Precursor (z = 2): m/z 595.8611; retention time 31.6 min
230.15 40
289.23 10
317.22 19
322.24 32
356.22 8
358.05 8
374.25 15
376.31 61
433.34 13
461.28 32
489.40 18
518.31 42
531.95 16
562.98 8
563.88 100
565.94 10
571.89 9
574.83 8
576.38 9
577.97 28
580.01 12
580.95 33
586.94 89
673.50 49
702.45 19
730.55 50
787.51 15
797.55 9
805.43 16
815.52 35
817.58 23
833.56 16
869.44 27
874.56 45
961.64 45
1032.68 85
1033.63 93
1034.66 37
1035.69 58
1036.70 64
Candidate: [+229.1629]-SGSGPSLK[+229.1629]
P(correct): 99%
Competing matches: none
Elemental formula: C46[13C]8H93N11[15N]2O16
Theoretical neutral mass: 1189.7072 Da
Error: +0.3 ppm
Explained intensity: 43%
Cleavages seen: 7 of 7
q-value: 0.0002
Precursor neutral mass: 1189.708 Da
Order taken from the database: none
Annotated peaks: 376.31 [y1]; 489.40 [y2]; 576.38 [y3]; 673.50 [y4]; 730.55 [y5]; 817.58 [y6]; 874.56 [y7]; 317.22 [b1]; 374.25 [b2]; 461.28 [b3]; 518.31 [b4]; 702.45 [b6]; 815.52 [b7]; 356.22 [b2-H2O]; 797.55 [b7-H2O]; 289.23 [a1]; 433.34 [a3]; 787.51 [a7]; 586.94 [p-H2O 2+]

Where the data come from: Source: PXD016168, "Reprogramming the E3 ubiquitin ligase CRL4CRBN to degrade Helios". Sample species: Homo sapiens. Conditions of this sample: run type: fraction series; strain: Jurkat; material: cells; health: T-cell acute lymphoblastic leukemia cell line; time: 4 hours; tmt channels: vehicle (DMSO) x3, ALV1 1 µM, ALV2 1 µM; fraction: 19. Digestion: trypsin. The fragmentation method was CID, and the measurements were made on Orbitrap Fusion Lumos. Low-resolution MS/MS; allow 0.5 m/z on fragment masses.